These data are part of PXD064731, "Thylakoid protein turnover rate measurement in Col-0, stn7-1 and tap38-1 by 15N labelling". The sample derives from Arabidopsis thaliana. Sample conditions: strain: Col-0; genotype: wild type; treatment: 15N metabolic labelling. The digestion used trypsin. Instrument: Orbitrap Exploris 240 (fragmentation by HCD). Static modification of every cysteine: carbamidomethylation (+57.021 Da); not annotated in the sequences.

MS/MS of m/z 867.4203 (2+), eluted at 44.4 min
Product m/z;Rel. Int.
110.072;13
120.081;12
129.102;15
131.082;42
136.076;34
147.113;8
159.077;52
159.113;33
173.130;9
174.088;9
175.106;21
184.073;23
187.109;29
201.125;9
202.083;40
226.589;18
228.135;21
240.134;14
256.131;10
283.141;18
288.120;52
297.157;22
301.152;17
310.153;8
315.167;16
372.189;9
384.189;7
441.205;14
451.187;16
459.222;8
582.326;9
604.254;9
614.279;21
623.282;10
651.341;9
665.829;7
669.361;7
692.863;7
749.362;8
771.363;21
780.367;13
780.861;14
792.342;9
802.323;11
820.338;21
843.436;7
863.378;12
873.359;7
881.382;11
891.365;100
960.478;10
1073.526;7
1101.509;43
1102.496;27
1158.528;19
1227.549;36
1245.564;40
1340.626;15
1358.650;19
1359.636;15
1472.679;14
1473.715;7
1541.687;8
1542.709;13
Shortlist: {"SAEYMTHAPLGSLNSVG": "99%"}
Mods: none; Molecular formula: C74H116N20O26S; Precursor mass error: +9.8 ppm; Bonds covered: 11 of 16; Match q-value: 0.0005; From protein: Photosystem II CP43 reaction center protein (psbC, P56778); Protein positions: 392-408; Organism: Arabidopsis thaliana; Observed mass: 1732.826 Da
Ion assignments: 175.11 = y2 +VG, 159.08 = b2 +SA, 288.12 = b3 +E, 451.19 = b4 +Y, 820.34 = b7 +MTH, 891.37 = b8 +A, 1101.51 = b10 +PL, 1158.53 = b11 +G, 1245.56 = b12 +S, 623.28 = b12++, 1358.65 = b13 +L, 1472.68 = b14 +N, 780.37 = b15++ +S, 802.32 = b7-H2O, 873.36 = b8-H2O, 1227.55 = b12-H2O, 614.28 = b12-H2O++, 1340.63 = b13-H2O, 1541.69 = b15-H2O, 1542.71 = b15-NH3, 771.36 = b15-H2O++, 131.08 = a2, 792.34 = a7, 863.38 = a8, 159.11 = int(SV-CO), 173.13 = int(SL-CO), 174.09 = int(NS-CO), 184.07 = int(NS-H2O), 187.11 = int(SV), 201.13 = int(SL), 202.08 = int(NS), 228.14 = int(LN), 283.14 = int(NSV-H2O), 297.16 = int(SLN-H2O), 301.15 = int(NSV), 310.15 = int(THA), 315.17 = int(SLN), 372.19 = int(GSLN), 582.33 = int(PLGSLN), 110.07 = immonium H, 136.08 = immonium Y